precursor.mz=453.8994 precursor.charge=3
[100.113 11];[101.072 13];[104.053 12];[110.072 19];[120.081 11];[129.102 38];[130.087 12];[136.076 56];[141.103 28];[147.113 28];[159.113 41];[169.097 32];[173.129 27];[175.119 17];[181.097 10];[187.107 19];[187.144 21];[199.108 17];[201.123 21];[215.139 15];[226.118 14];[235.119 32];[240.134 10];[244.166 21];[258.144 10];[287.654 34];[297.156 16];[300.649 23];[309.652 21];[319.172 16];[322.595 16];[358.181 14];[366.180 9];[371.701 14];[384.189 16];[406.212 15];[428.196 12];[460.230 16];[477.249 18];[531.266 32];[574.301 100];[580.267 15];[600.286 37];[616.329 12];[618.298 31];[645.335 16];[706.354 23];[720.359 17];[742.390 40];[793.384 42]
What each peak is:
574.301 → y5
742.390 → y7
129.102 → y1-H2O
600.286 → b6-H2O
287.654 → y5²⁺
169.097 → PA internal
235.119 → b2
531.266 → b5
618.298 → b6
141.103 → PA-CO internal
147.113 → y1
300.649 → b6-H2O²⁺
309.652 → b6²⁺
110.072 → Imm-H
477.249 → y4
297.156 → PQA internal
384.189 → PQAS internal
460.230 → b4
645.335 → y6
406.212 → y3
226.118 → PQ internal
358.181 → b7²⁺
371.701 → y7²⁺
101.072 → Imm-Q
104.053 → Imm-M
130.087 → y1-NH3
428.196 → PAMQ internal
240.134 → APA internal
258.144 → y2-NH3
Sequence: PHPQASPAPAMQK
Estimated probability: 99%
Modified residues: none | Intensity explained: 62% | Bond coverage: 9 of 12 | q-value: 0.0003 | Protein: Protein bassoon (Bsn, O88737) | Residues the ladder does not order: P1-H2, P3-Q4, M11-Q12

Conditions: The biological material was derived from Mus musculus. Recorded for this sample: material: brain. The proteins were cleaved with trypsin. Data were collected on Q Exactive.